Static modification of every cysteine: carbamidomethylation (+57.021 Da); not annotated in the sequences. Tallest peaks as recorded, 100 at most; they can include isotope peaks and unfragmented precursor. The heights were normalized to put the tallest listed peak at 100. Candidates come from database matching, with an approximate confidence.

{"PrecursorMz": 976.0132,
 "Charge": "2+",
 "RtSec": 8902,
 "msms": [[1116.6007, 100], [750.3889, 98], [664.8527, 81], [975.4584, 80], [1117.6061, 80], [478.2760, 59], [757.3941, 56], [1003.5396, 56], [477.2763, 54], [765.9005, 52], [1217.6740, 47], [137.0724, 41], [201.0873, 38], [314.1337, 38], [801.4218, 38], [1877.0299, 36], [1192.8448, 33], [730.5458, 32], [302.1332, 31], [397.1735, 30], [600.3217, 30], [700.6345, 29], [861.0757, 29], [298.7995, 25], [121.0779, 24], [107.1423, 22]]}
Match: HGIAVGNTPGVLTETTAELA [moderate, 80%]
Observed mass: 1950.012 Da
Interpreted peaks: int(AE) 201.0873, int(TAE) 302.1332, b5 478.2760, b13-H2O^2 600.3217, b14-H2O^2 664.8527, b8 750.3889, b16-H2O^2 765.9005, b17-H2O^2 801.4218, b11 1003.5396, b12 1116.6007, b12+i 1117.6061, b13 1217.6740

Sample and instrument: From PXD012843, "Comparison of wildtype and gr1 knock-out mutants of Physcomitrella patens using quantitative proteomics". Sample from Physcomitrium patens. Recorded for this sample: material: protonema; treatment: low light; mixed genotypes: wild type background (plastid roGFP2 sensor line) and gr1 knockout. Proteins were subjected to digestion with trypsin. Acquisition details: instrument Q Exactive, fragmentation HCD.